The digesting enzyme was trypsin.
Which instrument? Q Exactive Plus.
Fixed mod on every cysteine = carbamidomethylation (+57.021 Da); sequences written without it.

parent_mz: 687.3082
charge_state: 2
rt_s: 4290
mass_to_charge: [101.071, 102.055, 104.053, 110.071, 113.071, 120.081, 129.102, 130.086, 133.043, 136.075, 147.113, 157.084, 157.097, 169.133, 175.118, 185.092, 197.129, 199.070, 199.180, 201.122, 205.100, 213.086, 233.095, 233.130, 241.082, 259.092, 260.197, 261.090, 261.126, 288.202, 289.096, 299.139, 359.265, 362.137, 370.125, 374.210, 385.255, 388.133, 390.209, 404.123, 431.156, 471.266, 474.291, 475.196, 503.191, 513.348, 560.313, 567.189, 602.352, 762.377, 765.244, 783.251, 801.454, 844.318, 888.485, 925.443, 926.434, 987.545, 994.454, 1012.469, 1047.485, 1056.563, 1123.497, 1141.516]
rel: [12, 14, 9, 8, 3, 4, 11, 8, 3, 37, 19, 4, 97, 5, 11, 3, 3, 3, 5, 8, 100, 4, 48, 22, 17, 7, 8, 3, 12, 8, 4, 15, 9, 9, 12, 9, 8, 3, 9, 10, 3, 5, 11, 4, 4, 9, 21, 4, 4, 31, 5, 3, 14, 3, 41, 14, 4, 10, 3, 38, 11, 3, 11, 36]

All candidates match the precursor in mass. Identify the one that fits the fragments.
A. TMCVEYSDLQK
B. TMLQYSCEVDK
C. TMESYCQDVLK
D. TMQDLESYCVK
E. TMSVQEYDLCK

Result: C, TMESYCQDVLK. In terms of matched b and y ions, the counts are 3 for A, 3 for B, 11 for C, 3 for D and 3 for E.

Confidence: 99%
Peak identities: imm Q 101.07, imm E 102.06, imm M 104.05, y1-H2O 129.10, y1-NH3 130.09, imm C(cam) 133.04, imm Y 136.08, y1 147.11, a2 205.10, b2 233.10, y2 260.20, ME internal 261.09, CQ internal 289.10, y3 359.27, b3 362.14, CQD internal 404.12, b4-H2O 431.16, y4 474.29, CQDV internal 503.19, YCQD internal 567.19, y5 602.35, y6 762.38, y7 925.44, y8-H2O 994.45, y8 1012.47, y9-H2O 1123.50, y9 1141.52
Probably mixed in: EEEVSLQGINTR [z=2] - y1 175.12, b2 259.09, b3 388.13, y3 390.21, y5 560.31, y7 801.45, y8 888.49